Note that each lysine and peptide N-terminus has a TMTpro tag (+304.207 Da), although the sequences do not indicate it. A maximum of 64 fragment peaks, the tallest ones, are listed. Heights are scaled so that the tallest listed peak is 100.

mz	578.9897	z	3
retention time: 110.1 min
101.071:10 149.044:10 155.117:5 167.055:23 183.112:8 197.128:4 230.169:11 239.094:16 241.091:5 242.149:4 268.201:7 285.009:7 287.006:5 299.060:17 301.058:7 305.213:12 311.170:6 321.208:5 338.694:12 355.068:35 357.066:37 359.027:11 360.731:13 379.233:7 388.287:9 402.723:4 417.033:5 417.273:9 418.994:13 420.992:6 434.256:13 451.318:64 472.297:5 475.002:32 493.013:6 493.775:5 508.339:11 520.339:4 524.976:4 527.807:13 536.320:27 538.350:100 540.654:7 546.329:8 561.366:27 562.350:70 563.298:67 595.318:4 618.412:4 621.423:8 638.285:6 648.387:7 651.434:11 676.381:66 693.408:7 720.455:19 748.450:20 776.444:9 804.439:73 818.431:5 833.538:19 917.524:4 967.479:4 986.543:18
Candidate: EELQIS[+79.9663]LSK
How sure: 0.90
Molecular formula: C61[13C]14H130N13[15N]4O26P; Measured neutral mass: 1733.947 Da
Ion assignments:
538.350 y2+
804.439 b4+
563.298 b2+
676.381 b3+
451.318 y1+
833.538 y5-H3PO4+
720.455 y4-H3PO4+
986.543 b6-H3PO4+
434.256 b1+
360.731 y4-H3PO4++
305.213 intact tag
651.434 y3+
101.071 Imm-Q
417.273 y5-H3PO4++
776.444 a4+
546.329 parent-H3PO4+++
648.387 a3+
818.431 y4+
917.524 b5+
242.149 int LQ
520.339 y2-H2O+

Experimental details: Recorded for this sample: fraction: 1. Peptides were produced with trypsin as the protease. For these spectra the fragmentation method was HCD.